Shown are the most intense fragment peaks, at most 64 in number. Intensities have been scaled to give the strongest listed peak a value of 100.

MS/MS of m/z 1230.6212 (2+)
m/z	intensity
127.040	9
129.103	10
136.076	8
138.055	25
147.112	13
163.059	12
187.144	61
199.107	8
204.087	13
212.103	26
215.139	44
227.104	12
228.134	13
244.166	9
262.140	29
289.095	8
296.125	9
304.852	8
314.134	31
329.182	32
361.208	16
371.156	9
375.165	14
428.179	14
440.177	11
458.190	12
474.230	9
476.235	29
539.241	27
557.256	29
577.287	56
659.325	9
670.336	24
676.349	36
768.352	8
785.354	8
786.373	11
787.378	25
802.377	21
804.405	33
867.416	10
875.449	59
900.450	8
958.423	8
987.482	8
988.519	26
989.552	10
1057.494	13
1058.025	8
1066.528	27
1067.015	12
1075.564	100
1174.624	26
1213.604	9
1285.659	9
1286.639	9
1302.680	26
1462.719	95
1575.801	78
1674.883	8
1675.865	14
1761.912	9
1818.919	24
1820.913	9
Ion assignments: 147.112: y1, 262.140: y2, 361.208: y3, 476.235: y4, 577.287: y5, 676.349: y6, 804.405: y7, 875.449: y8, 988.519: y9, 1075.564: y10, 1174.624: y11, 1302.680: y12, 1462.719: y13, 1575.801: y14, 1674.883: y15, 1761.912: y16, 1818.919: y17, 1066.528: y20++, 215.139: b2, 329.182: b3, 786.373: b8, 129.103: y1-H2O, 659.325: y6-NH3, 787.378: y7-NH3, 1285.659: y12-NH3, 1058.025: y20-NH3++, 768.352: b8-H2O, 867.416: b9-H2O, 187.144: a2, 199.107: int. PT, 212.103: int. NP, 228.134: int. IN, 289.095: int. C[Carbamidomethyl]Q, 296.125: int. PTD-H2O, 314.134: int. PTD, 371.156: int. PTDG, 428.179: int. NPTD, 458.190: int. PTDGS, 557.256: int. PTDGSV
Interpretation: TINPTDGSVIC[Carbamidomethyl]QVSLAQVTDVDK
Estimated confidence: 99%
Modified residues: carbamidomethylation on C11
Elemental formula: C103H174N28O39S
Explained intensity: 78%
Bond coverage: 19 of 22
Protein's organism: Homo sapiens
Observed mass: 2459.228 Da
Residues the ladder does not order: T1-I2, P4-D6

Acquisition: The sample analysed here came from Homo sapiens. Experimental condition: material: liver tissue; method: LC-MS/MS, Q Exactive HF. Fragmentation = HCD.